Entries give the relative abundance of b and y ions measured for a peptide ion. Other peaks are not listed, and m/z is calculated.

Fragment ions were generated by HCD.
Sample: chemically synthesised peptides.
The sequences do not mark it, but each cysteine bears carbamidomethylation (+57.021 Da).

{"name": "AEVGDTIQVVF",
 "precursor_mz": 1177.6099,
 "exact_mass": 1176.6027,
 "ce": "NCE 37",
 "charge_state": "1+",
 "moz": [166.086, 201.087, 265.155, 300.155, 357.177, 472.204, 573.251, 686.336, 814.394, 913.463],
 "ab": [0.07, 1.00, 0.05, 0.42, 0.15, 0.18, 0.36, 0.10, 0.05, 0.02],
 "ion": ["y_1+", "b_2+", "y_2+", "b_3+", "b_4+", "b_5+", "b_6+", "b_7+", "b_8+", "b_9+"]}

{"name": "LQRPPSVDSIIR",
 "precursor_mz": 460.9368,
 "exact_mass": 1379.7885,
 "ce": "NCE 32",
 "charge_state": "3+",
 "moz": [175.119, 242.150, 248.156, 288.203, 340.198, 389.732, 398.251, 401.287, 443.753, 488.319, 492.280, 570.330, 603.346, 634.359, 679.389, 702.414, 778.457, 789.446, 886.499, 893.484, 980.516, 983.552, 1093.600],
 "ab": [0.24, 0.09, 0.04, 0.13, 0.06, 0.02, 0.10, 0.12, 0.04, 0.47, 0.08, 0.66, 0.70, 1.00, 0.28, 0.13, 0.02, 0.09, 0.06, 0.04, 0.03, 0.13, 0.02],
 "ion": ["y_1+", "b_2+", "b_4++", "y_2+", "b_6++", "b_7++", "b_3+", "y_3+", "y_8++", "y_4+", "y_9++", "y_10++", "y_5+", "y_11++", "b_6+", "y_6+", "b_7+", "y_7+", "y_8+", "b_8+", "b_9+", "y_9+", "b_10+"]}

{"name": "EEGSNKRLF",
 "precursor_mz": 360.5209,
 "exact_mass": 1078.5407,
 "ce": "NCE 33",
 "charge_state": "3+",
 "moz": [166.086, 279.170, 339.208, 382.724, 411.235, 435.271, 457.738, 563.366, 677.409, 764.441, 821.463],
 "ab": [0.65, 0.19, 0.38, 0.51, 0.97, 0.80, 0.07, 1.00, 0.74, 0.12, 0.06],
 "ion": ["y_1+", "y_2+", "y_5++", "y_6++", "y_7++", "y_3+", "b_8++", "y_4+", "y_5+", "y_6+", "y_7+"]}